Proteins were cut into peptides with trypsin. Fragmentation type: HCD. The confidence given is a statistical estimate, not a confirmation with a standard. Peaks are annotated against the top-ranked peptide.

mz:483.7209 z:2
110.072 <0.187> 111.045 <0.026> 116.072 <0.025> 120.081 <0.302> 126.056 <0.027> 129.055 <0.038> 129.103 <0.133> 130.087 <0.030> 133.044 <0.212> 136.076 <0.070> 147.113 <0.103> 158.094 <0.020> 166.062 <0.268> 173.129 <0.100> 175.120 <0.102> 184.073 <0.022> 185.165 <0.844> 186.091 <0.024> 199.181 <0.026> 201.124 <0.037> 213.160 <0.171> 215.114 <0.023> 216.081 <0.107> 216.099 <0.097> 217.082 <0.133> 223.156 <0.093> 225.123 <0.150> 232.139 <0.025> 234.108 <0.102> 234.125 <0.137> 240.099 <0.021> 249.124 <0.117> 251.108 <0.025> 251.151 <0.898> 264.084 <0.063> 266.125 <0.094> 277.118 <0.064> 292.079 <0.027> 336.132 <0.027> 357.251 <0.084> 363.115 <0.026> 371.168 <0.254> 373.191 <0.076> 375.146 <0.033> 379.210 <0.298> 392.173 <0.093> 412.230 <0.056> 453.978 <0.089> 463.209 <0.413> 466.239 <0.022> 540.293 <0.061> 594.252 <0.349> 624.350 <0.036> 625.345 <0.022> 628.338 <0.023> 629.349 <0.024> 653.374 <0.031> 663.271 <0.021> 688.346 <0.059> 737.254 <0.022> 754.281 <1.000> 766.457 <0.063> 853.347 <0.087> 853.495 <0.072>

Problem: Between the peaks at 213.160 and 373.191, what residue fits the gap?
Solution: The spacing comes out at 160.031. That corresponds to cysteine (C) with carbamidomethylation, residue mass 160.031.

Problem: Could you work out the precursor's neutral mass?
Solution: Take the m/z, subtract 1.00728, multiply what remains by 2, and you get 965.427 Da.

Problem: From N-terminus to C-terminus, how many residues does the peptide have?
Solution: It has 8 residues.

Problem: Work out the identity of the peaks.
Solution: {"y1 +R": 175.120, "y2 +G": 232.139, "y3 +C[+57.0215]": 392.173, "y4 +A": 463.209, "y5 +M": 594.252, "y6 +C[+57.0215]": 754.281, "y7 +V": 853.347, "b2 +LV": 213.160, "b3 +C[+57.0215]": 373.191, "y1-NH3": 158.094, "y2-NH3": 215.114, "y3-NH3": 375.146, "y6-NH3": 737.254, "a2": 185.165, "int. C[+57.0215]MA": 363.115, "immonium C(cam)": 133.044}

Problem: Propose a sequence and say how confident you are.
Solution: LVC[+57.0215]MAC[+57.0215]GR [confident]

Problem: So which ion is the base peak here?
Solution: m/z 754.281, ion y6, the last 6 residues (CMACGR), charge 1+.

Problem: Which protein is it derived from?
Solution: Zinc finger translocation-associated protein (ZFTA, C9JLR9), residues 283 to 290.

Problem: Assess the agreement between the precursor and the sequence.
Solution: Computed m/z 483.7195, giving +2.8 ppm error.